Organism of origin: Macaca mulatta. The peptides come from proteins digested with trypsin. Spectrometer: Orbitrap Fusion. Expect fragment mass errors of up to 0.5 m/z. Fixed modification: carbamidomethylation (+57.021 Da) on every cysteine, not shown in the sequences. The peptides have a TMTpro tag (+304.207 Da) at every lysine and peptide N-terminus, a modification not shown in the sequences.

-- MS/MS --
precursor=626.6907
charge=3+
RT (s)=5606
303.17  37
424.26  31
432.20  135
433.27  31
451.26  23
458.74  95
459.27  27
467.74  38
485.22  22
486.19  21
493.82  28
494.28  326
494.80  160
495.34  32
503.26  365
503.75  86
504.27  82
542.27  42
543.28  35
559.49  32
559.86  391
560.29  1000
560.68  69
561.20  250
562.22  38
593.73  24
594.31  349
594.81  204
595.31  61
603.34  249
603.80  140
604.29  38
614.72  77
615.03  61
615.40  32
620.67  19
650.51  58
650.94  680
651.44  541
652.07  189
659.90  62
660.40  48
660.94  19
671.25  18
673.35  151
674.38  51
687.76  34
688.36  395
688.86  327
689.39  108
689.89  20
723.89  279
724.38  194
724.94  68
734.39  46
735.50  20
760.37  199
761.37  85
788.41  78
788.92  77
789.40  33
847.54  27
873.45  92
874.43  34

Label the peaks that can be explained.
560.29: y5+; 650.94: b11-H2O++; 688.36: b12++; 559.86: b9++; 503.26: y4+; 594.31: b10-H2O++; 494.28: b8-H2O++; 723.89: b13++; 603.34: b10++; 760.37: y7+; 673.35: y6+; 432.20: y3+; 873.45: y8+; 503.75: b8++; 761.37: y7+ isotope; 788.41: b14++; 659.90: b11++; 674.38: y6+ isotope; 734.39: b5+; 542.27: y5-H2O+; 303.17: y2+; 874.43: y8+ isotope; 433.27: y3+ isotope; 847.54: b6+; 485.22: y4-H2O+; 735.50: b5+ isotope

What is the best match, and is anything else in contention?
SVATALSALSLGAEQR
Posterior probability: 99%

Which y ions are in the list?
y2, y3, y4, y5, y6, y7 and y8.

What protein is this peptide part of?
Pigment epithelium-derived factor (SERPINF1, Q95121, Bos taurus), residues 82 to 97; number of other genes with the same peptide: 2.